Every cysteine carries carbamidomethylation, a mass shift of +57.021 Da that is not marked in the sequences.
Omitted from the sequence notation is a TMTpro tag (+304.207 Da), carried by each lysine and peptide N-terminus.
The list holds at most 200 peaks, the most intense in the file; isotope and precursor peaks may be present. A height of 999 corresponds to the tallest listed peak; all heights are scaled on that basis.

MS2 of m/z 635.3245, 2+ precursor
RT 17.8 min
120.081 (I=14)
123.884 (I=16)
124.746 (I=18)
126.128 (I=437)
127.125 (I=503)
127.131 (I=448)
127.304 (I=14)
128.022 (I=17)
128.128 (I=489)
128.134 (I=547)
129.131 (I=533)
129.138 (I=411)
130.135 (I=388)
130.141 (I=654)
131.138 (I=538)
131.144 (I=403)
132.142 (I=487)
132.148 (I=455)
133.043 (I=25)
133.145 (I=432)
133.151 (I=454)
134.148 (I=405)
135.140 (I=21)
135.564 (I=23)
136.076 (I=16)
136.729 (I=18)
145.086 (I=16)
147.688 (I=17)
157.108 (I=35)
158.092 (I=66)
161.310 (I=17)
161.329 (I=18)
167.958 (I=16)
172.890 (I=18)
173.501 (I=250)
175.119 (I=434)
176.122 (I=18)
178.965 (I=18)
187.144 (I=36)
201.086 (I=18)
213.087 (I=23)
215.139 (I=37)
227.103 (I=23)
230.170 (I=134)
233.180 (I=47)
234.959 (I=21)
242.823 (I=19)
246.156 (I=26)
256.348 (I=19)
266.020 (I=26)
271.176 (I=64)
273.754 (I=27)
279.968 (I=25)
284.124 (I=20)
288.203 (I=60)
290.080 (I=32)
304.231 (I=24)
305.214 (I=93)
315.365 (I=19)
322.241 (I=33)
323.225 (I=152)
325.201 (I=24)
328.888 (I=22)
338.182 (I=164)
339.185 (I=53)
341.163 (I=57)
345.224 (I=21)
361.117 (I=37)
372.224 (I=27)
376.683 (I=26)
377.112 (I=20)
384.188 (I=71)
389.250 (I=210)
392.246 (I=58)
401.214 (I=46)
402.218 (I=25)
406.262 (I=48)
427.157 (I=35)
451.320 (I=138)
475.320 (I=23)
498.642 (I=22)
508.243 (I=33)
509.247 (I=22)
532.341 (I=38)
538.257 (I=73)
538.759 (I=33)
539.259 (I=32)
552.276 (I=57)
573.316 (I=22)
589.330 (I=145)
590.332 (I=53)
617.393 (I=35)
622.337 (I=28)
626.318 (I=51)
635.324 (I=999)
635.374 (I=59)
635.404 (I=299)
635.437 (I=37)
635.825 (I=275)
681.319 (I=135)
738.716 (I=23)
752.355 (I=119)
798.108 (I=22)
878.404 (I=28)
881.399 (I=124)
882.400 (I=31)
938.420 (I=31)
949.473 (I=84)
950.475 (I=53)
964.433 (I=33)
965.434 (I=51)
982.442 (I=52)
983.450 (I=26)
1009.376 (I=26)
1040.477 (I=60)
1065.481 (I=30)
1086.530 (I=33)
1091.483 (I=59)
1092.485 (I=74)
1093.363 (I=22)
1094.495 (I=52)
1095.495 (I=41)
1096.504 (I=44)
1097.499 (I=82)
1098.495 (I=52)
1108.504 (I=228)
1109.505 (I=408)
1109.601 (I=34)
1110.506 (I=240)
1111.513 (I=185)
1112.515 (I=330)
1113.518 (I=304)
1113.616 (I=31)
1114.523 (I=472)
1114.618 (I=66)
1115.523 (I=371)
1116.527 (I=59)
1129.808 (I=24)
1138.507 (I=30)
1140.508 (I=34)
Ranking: {"SCEAETLR": "99%"}
Molecular formula: C45[13C]7H89N13[15N]2O19S | Precursor mass error: -0.9 ppm | Intensity explained: 61% | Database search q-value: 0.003 | Protein: RCR-type E3 ubiquitin transferase (Mycbp2, A0A8I6A2N3) | Position in protein: 4083-4090 | Taxon: Rattus norvegicus | Order not fixed by the main ion series: none
Interpreted peaks:
m/z 175.119: y1 +R
m/z 288.203: y2 +L
m/z 389.250: y3 +T
m/z 589.330: y5 +AE
m/z 878.404: y7 +CE
m/z 392.246: b1 +S
m/z 552.276: b2 +C
m/z 681.319: b3 +E
m/z 752.355: b4 +A
m/z 881.399: b5 +E
m/z 982.442: b6 +T
m/z 157.108: y1-H2O
m/z 158.092: y1-NH3
m/z 271.176: y2-NH3
m/z 372.224: y3-NH3
m/z 964.433: b6-H2O
m/z 626.318: prec-H2O++
m/z 635.324: prec++
m/z 361.117: int CEA
m/z 133.043: imm. C(cam)
m/z 305.214: tag ion
m/z 126.128: reporter ion
m/z 127.125: reporter ion
m/z 127.131: reporter ion
m/z 128.128: reporter ion
m/z 128.134: reporter ion
m/z 129.131: reporter ion
m/z 129.138: reporter ion
m/z 130.135: reporter ion
m/z 130.141: reporter ion
m/z 131.138: reporter ion
m/z 131.144: reporter ion
m/z 132.142: reporter ion
m/z 132.148: reporter ion
m/z 133.145: reporter ion
m/z 133.151: reporter ion
m/z 134.148: reporter ion
m/z 176.122: y1 isotope
m/z 590.332: y5 isotope
m/z 882.400: b5 isotope
m/z 983.450: b6 isotope

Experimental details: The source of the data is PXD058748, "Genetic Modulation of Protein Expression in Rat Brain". The origin of the sample is Rattus norvegicus. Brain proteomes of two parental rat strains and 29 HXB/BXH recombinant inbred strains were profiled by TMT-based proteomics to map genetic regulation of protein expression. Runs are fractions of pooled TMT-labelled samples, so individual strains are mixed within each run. Recorded for this sample: material: whole brain. Protease: trypsin. Fragmentation was carried out by HCD, with Orbitrap Fusion as the instrument.